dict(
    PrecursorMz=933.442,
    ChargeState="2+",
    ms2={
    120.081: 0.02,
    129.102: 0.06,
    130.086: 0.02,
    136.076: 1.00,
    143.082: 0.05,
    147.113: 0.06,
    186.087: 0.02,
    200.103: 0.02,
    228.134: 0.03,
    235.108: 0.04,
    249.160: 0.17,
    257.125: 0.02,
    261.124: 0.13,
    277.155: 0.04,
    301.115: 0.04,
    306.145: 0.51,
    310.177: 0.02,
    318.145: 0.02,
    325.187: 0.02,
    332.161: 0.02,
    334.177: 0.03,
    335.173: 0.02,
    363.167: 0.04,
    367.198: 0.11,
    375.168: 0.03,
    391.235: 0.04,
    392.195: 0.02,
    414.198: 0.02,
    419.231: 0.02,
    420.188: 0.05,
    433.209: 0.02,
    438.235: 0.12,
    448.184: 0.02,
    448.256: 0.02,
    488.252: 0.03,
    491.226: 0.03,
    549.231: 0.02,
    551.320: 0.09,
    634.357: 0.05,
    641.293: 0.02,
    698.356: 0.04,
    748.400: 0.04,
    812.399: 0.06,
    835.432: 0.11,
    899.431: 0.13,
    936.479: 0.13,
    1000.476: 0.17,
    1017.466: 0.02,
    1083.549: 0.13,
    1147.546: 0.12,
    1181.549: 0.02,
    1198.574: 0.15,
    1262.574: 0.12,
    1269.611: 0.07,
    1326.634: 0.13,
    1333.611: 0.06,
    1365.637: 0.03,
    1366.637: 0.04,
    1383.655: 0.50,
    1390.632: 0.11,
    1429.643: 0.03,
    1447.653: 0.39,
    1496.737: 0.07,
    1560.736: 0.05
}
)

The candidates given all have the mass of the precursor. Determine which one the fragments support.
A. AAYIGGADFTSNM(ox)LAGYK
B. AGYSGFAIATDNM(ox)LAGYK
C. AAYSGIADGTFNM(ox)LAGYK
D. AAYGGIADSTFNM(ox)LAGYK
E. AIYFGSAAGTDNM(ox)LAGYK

A fits best.

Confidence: high
Peak labels: imm(F) = 120.081; y(1)-H2O+ = 129.102; y(1)-NH3+ = 130.086; imm(Y) = 136.076; b(2)+ = 143.082; y(1)+ = 147.113; int. GGA = 186.087; int. IGG = 228.134; int. AY = 235.108; int. YI-CO = 249.160; int. M(ox)L = 261.124; int. YI = 277.155; int. GGAD = 301.115; b(3)+ = 306.145; y(2)+ = 310.177; int. M(ox)LA = 332.161; int. YIG = 334.177; y(3)+ = 367.198; int. NM(ox)L = 375.168; a(4)+ = 391.235; b(4)+ = 419.231; y(4)+ = 438.235; y(5)+ = 551.320; y(6)-CH4SO+ = 634.357; y(6)+ = 698.356; y(7)-CH4SO+ = 748.400; y(7)+ = 812.399; y(8)-CH4SO+ = 835.432; y(8)+ = 899.431; y(9)-CH4SO+ = 936.479; y(9)+ = 1000.476; y(10)-CH4SO+ = 1083.549; y(10)+ = 1147.546; y(11)-CH4SO+ = 1198.574; y(11)+ = 1262.574; y(12)-CH4SO+ = 1269.611; y(13)-CH4SO+ = 1326.634; y(12)+ = 1333.611; y(14)-CH4SO+ = 1383.655; y(13)+ = 1390.632; y(14)-H2O+ = 1429.643; y(14)+ = 1447.653; y(15)-CH4SO+ = 1496.737; y(15)+ = 1560.736